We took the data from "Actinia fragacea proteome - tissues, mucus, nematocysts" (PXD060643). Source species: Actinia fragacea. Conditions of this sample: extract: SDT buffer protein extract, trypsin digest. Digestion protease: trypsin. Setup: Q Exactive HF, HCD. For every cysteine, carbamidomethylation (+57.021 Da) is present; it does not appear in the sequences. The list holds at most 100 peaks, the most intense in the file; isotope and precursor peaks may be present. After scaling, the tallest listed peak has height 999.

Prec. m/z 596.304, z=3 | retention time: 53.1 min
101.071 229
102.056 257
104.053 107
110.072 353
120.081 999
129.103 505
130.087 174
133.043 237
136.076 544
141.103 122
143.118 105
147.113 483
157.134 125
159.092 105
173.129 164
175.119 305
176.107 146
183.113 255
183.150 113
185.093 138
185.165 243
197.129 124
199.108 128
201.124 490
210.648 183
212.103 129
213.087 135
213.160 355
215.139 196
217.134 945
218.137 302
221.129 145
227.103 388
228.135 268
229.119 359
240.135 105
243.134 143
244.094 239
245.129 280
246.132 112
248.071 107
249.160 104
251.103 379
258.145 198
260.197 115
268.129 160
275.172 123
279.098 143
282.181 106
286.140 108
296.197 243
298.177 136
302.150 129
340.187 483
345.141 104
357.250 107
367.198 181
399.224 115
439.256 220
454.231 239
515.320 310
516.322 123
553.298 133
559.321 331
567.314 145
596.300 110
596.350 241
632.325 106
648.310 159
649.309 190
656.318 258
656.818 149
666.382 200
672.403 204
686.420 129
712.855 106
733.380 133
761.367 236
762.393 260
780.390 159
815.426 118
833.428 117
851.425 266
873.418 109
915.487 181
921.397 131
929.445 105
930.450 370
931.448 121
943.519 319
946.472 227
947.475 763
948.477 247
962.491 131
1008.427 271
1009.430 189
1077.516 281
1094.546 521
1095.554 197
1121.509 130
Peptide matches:
1) INPEIVISCEDEIQK (confidence 0.90)
Modifications: only the fixed ones
Elemental formula: C76H127N19O28S
Matched intensity: 19%
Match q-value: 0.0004
Precursor neutral mass: 1785.890 Da
Residues whose order the peaks leave open: I1-N2, P3-E4, D11-I13
What each peak is: y1-18 (129.103), y1 (147.113), y8 (1008.427), b2 (228.135), E immonium (102.056), b4 (454.231), C(cam) immonium (133.043), y6 (761.367), Q immonium (101.071), b6 (666.382), y2-17 (258.145), y8 iso1 (1009.430), y1-17 (130.087), y13^2 (780.390), b5 (567.314), y7 (921.397), y9 (1121.509), y2 (275.172), precursor^3 (596.300), y5 (632.325)